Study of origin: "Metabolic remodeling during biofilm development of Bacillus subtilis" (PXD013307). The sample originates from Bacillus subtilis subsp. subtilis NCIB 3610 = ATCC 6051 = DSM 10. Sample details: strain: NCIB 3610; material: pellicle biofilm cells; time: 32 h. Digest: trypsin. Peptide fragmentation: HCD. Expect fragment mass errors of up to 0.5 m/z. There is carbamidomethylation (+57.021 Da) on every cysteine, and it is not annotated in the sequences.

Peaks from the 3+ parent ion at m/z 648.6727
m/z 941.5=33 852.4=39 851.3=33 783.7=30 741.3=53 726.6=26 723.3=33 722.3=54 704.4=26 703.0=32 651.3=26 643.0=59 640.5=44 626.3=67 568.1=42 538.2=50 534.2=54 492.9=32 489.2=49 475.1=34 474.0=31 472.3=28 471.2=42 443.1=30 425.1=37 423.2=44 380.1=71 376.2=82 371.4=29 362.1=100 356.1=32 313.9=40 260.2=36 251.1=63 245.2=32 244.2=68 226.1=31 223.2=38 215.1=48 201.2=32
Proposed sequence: ELHLLDKDEEAIDYLK
Confidence: 99%
Elemental formula: C87H138N20O30
Explained intensity: 30%
Backbone bonds with an ion: 8 of 15
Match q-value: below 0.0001
Protein match: SPbeta prophage-derived glycosyltransferase SunS (sunS, O31986)
Peaks accounted for: 215.1 a2 | 260.2 y2 | 380.1 b3 | 423.2 y3 | 538.2 y4 | 568.1 y14 3+ | 643.0 prec-H2O 3+ | 651.3 y5 | 722.3 y6 | 723.3 y6 isotope | 726.6 y12 2+ | 851.3 y7 or y14 2+